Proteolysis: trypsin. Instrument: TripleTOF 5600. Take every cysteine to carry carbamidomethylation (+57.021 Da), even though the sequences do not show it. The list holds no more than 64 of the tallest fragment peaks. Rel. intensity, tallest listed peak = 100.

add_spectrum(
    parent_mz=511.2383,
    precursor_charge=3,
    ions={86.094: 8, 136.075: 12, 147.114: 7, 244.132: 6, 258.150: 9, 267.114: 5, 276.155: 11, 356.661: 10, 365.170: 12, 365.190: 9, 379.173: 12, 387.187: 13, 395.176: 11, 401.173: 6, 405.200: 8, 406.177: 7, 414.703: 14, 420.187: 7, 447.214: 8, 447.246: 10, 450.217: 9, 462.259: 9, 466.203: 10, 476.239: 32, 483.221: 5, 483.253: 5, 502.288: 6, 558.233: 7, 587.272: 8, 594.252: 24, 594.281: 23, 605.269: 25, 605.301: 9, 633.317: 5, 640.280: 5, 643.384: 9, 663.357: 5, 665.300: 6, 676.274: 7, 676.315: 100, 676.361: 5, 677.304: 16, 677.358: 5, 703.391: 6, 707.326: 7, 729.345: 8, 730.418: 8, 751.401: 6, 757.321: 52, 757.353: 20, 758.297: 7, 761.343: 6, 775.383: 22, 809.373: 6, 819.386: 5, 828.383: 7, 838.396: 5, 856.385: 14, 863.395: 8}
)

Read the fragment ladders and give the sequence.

Taking the precursor at m/z 511.2383 with its charge of 3+, we get a neutral mass of 1530.693 Da.

From the C-terminus, the y series, with water plus one proton (19.018) as its origin:
y1 147.114: +128.096 = K
y2 276.155: +129.041 = E
y3 405.200: +129.045 = E
y4 476.239: +71.039 = A
y5 605.269: +129.030 = E
y6 676.315: +71.046 = A
y7 775.383: +99.068 = V
Difference between MH+ and the last y ion: 756.32 = an unread stretch

b series, N-terminal residue first, counted from a proton (1.007):
b? 466.203: +465.196 = an unread stretch
b? 594.252: +128.049 = Q
b? 757.321: +163.069 = Y
b? 856.385: +99.064 = V

Sequence with mass gaps: <gap 465.196>QYVAEAEEK.

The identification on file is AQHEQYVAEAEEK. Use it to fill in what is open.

The gap of 465.196 is AQHE, calculated 465.197.
Peptide mass: 1530.695 Da (calculated).

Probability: 99%
Annotation:
676.315  y6+
757.321  b6+
476.239  y4+
605.269  y5+
594.252  b5+
775.383  y7+
856.385  b7+
387.187  y3-H2O+
136.075  immonium Y
379.173  b6++
276.155  y2+
466.203  b4+
258.150  y2-H2O+
587.272  y5-H2O+
405.200  y3+
147.114  y1+
558.233  internal HEQY
420.187  b7-NH3++
838.396  b7-H2O+